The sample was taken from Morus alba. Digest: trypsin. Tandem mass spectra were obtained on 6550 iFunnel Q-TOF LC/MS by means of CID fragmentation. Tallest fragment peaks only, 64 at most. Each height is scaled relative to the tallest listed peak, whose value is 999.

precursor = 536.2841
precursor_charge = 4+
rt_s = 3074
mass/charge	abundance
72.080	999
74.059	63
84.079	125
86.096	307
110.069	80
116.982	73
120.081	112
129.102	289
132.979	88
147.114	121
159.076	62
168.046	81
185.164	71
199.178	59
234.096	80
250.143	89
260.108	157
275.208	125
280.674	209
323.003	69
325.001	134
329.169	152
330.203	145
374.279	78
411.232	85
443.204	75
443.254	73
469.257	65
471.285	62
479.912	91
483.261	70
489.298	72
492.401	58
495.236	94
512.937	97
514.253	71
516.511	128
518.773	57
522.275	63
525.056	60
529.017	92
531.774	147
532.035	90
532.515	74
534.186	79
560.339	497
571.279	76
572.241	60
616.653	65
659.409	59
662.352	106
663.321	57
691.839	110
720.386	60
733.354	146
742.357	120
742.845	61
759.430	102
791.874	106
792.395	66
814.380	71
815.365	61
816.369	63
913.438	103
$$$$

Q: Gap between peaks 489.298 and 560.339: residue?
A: They sit 71.041 apart, and that matches alanine (A) (residue mass 71.037).

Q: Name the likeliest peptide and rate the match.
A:
* GTHFEIEVKPEDTVADVKK - very high, 99%

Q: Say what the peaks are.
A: {"imm V": 72.08, "y5": 560.34, "imm L/I": 86.10, "y1-H2O": 129.10, "y5++": 280.67, "precursor-H2O++++": 531.77, "b13-H2O++": 733.35, "y6++": 330.20, "imm K-NH3": 84.08, "y2": 275.21, "y1": 147.11, "b13++": 742.36, "imm F": 120.08, "b12++": 691.84, "b8": 913.44, "b13+++": 495.24, "precursor-NH3++++": 532.04, "imm H": 110.07, "y3": 374.28, "b4": 443.20, "y4": 489.30, "b7": 814.38, "y1++": 74.06, "b2": 159.08, "y4-H2O": 471.29, "b5": 572.24, "y13-H2O++": 720.39, "y6": 659.41}

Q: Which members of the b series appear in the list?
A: b2, b4, b5, b7, b8, b12 and b13.